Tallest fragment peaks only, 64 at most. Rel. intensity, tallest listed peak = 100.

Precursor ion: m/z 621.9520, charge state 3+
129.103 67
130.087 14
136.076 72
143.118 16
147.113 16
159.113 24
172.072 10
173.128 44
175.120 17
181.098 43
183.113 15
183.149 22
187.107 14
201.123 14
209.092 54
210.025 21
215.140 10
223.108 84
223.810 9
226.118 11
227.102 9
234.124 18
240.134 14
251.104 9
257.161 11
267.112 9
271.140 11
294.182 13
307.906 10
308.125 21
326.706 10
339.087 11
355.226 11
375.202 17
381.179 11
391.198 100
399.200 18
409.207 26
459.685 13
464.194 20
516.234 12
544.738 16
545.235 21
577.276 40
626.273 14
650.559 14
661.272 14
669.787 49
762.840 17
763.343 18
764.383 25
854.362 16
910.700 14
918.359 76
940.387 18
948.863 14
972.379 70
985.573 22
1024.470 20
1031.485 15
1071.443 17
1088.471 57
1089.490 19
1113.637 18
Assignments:
mz,ion
918.359,y7
136.076,immonium Y
129.103,y1-18
1088.471,y9
209.092,b2-18
669.787,y11^2
409.207,b4-18
308.125,int(SYG)
545.235,y9^2 M+1
1024.470,y9-64
399.200,y3
763.343,y13^2 M+1
1071.443,y9-17
762.840,y13^2
544.738,y9^2
147.113,y1
854.362,y7-64
626.273,y10^2
130.087,y1-17
661.272,y11-17^2
459.685,y7^2
516.234,y8^2
227.102,b2
Candidates, best first:
* EPLSVSYGINM[+15.9949]EEHDK (firm, 99%)
PTMs: oxidation on M11; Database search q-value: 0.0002; Observed mass: 1862.834 Da; Order not shown by the fragments: E1-P2, S4-V5, N10-E13, H14-D15

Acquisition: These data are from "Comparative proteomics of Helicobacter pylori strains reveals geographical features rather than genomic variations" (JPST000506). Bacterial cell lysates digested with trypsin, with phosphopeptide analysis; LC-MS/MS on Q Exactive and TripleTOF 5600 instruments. The sample: organism: Helicobacter pylori. The digesting enzyme was trypsin.